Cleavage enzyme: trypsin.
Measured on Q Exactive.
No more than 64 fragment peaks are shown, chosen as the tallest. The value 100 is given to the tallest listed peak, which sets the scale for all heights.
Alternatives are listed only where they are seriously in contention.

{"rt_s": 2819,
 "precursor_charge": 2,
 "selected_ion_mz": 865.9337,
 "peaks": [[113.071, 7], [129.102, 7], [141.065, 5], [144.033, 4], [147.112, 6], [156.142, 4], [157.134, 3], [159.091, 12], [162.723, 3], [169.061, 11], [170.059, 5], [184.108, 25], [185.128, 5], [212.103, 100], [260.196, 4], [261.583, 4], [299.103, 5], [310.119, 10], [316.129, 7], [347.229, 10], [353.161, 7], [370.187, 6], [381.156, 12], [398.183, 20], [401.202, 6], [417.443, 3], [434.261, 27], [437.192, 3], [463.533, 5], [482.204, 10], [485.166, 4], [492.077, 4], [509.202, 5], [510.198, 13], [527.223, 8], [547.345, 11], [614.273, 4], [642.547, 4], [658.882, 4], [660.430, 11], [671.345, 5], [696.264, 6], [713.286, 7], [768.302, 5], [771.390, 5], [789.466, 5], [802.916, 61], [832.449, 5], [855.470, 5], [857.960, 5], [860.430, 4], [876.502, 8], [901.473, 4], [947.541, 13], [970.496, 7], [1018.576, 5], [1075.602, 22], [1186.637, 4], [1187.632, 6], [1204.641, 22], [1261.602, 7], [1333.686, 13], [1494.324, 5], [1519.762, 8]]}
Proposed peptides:
1. (+26)-ANWEEGAASELLSSLK [leaning, 75%]
Assignments: 129.102 is y_1-H2O, 147.112 is y_1, 159.091 is Imm-W, 184.108 is a_2, 212.103 is b_2, 260.196 is y_2, 316.129 is WE internal, 347.229 is y_3, 370.187 is a_3, 381.156 is b_3-NH3, 398.183 is b_3, 401.202 is ASEL internal, 434.261 is y_4, 510.198 is b_4-NH3, 527.223 is b_4, 547.345 is y_5, 660.430 is y_6, 696.264 is b_6-NH3, 713.286 is b_6, 789.466 is y_7, 876.502 is y_8, 947.541 is y_9, 1018.576 is y_10, 1075.602 is y_11, 1186.637 is y_12-H2O, 1187.632 is y_12-H2O isotope, 1204.641 is y_12, 1333.686 is y_13, 1519.762 is y_14